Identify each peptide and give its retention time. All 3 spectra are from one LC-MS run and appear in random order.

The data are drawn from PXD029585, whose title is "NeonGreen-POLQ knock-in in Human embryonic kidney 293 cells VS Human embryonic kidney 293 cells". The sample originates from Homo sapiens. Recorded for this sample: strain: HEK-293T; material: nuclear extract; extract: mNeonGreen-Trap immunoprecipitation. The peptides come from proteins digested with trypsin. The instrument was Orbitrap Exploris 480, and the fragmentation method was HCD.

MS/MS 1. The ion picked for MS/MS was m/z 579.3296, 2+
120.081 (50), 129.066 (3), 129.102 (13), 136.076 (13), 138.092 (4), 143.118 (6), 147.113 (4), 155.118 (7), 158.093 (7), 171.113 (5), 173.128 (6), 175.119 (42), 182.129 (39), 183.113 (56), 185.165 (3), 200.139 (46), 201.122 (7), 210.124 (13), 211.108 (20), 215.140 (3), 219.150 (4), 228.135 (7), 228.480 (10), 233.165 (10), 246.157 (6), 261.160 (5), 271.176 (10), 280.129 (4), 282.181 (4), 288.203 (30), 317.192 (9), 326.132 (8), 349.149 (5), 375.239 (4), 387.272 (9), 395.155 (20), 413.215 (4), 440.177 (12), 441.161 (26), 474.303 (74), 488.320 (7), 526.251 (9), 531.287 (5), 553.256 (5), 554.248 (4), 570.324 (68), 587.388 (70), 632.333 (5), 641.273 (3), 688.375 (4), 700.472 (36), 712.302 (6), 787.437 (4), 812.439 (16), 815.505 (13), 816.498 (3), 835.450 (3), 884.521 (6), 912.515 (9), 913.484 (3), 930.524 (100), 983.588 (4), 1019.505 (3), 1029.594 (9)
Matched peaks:
175.119,y1 +R
288.203,y2 +L
387.272,y3 +V
474.303,y4 +S
587.388,y5 +I
700.472,y6 +L
815.505,y7 +D
930.524,y8 +S[Formyl]
1029.594,y9 +V
228.135,b2 +QV
158.093,y1-NH3
271.176,y2-NH3
912.515,y8-H2O
210.124,b2-H2O
211.108,b2-NH3
326.132,b3-NH3
440.177,b4-H2O
441.161,b4-NH3
553.256,b5-H2O
554.248,b5-NH3
200.139,a2
570.324,prec-H2O(2+)
173.128,int. IS-CO
183.113,int. IS-H2O
201.122,int. IS
Sequence: QVS[Formyl]DLISVLR [fairly confident, 90%]
Recorded at 73.8 min

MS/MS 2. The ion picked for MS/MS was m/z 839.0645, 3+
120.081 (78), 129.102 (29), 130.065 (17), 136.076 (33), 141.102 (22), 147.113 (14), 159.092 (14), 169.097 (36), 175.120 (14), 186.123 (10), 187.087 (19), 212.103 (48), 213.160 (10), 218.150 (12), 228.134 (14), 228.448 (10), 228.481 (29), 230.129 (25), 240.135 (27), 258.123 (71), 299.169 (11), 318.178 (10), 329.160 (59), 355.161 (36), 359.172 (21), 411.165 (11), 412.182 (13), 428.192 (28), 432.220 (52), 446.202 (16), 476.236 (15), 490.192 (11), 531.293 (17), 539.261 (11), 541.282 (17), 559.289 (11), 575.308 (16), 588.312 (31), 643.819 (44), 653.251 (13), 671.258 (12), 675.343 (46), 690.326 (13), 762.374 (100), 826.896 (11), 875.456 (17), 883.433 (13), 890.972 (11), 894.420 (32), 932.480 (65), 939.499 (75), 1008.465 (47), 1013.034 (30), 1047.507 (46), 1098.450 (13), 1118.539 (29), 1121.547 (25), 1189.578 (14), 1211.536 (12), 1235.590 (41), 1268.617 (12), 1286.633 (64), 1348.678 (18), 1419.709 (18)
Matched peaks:
147.113,y1 +K
318.178,y4 +GGG
432.220,y6 +GG
531.293,y7 +V
588.312,y8 +G
675.343,y9 +S
762.374,y10 +S
875.456,y11 +L
932.480,y12 +G
1047.507,y13 +N[Deamidated]
1118.539,y14 +A
1189.578,y15 +A
1286.633,y16 +P
643.819,y16(2+)
1121.547,y24(2+)
671.258,b6
129.102,y1-H2O
186.123,y2-H2O
1268.617,y16-H2O
490.192,b5-H2O
653.251,b6-H2O
1098.450,b10-H2O
1211.536,b11-H2O
141.102,int. PA-CO
169.097,int. PA
212.103,int. PN
240.135,int. PAA
355.161,int. PAAN[Deamidated]
359.172,int. PNF
412.182,int. PAAN[Deamidated]G
446.202,int. PNFS
559.289,int. PNFSL
120.081,immonium F
136.076,immonium Y
Sequence: ESGFSYPNFSLPAAN[Deamidated]GLSSGVGGGGGK [confident, 99%]
Recorded at 82.0 min

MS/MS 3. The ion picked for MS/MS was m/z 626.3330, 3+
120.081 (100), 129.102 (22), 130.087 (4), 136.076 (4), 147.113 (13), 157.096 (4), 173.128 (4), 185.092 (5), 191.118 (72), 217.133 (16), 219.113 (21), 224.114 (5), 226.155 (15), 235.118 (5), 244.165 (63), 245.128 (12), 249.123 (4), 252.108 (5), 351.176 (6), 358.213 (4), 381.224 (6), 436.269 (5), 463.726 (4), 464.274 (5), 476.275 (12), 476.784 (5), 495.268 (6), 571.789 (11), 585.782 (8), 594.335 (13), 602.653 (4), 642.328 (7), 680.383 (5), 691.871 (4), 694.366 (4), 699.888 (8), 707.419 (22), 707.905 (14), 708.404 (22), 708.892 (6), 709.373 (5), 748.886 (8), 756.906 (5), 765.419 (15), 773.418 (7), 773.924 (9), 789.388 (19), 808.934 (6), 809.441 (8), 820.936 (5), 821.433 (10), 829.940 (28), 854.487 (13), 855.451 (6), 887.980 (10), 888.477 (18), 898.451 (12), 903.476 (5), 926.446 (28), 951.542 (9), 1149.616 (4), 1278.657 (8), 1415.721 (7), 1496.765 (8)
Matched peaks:
147.113,y1 +K
244.165,y2 +P
381.224,y3 +H
191.118,y3(2+)
495.268,y4 +N
594.335,y5 +V
707.419,y6 +I
854.487,y7 +F
951.542,y8 +P
476.275,y8(2+)
707.905,y12(2+)
765.419,y13(2+) +D
829.940,y14(2+) +E
903.476,y15(2+) +F
602.653,y15(3+)
219.113,b2 +AF
789.388,b7
926.446,b8 +H
463.726,b8(2+)
585.782,b10(2+) +PF
642.328,b11(2+) +I
691.871,b12(2+) +V
1496.765,b13 +N
748.886,b13(2+)
129.102,y1-H2O
130.087,y1-NH3
226.155,y2-H2O
756.906,y13-NH3(2+)
820.936,y14-H2O(2+)
821.433,y14-NH3(2+)
898.451,a8
217.133,int. PF-CO
224.114,int. NH-CO
235.118,int. HP
245.128,int. PF
252.108,int. NH
351.176,int. VNH
358.213,int. PFI
464.274,int. GLRH
120.081,immonium F
708.404,y12(2+) M+1
Sequence: AFEDGLRHPFIVNHPK [confident, 99%]
Recorded at 50.0 min